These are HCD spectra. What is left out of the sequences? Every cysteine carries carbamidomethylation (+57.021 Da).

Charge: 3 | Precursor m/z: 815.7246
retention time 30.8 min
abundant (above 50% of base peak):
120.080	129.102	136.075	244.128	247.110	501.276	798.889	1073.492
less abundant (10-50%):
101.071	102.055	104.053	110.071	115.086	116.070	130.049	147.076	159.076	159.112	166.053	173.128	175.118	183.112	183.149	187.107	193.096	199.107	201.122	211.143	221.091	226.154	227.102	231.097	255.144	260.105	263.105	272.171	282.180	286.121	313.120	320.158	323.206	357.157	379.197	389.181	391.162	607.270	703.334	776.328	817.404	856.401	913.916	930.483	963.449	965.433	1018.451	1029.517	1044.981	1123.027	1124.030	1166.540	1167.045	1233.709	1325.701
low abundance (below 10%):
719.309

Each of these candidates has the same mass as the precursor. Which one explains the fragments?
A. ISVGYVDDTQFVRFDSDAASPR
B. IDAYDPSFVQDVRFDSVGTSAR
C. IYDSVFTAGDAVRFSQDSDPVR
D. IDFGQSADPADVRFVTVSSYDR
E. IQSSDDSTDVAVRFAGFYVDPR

The answer is A, ISVGYVDDTQFVRFDSDAASPR. The b and y ions that match come to 14 for A, 2 for B, 2 for C, 2 for D and 3 for E.

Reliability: 0.99
Fragment annotation: y1 at 175.12, y2 at 272.17, y5 at 501.28, y7 at 703.33, y9 at 965.43, y14^2 at 798.89, y15^2 at 856.40, y16^2 at 913.92, y17^2 at 963.45, y18^2 at 1044.98, y19^2 at 1073.49, y20^2 at 1123.03, y21^2 at 1166.54, b2 at 201.12, y2-NH3 at 255.14, b2-H2O at 183.11, b3-H2O at 282.18, a2 at 173.13, AS internal at 159.08, SV-CO internal at 159.11, SV internal at 187.11, GY-CO internal at 193.10, GY internal at 221.09, SVG internal at 244.13, VGY internal at 320.16, Q immonium at 101.07, F immonium at 120.08, Y immonium at 136.08, y21^2 M+1 at 1167.05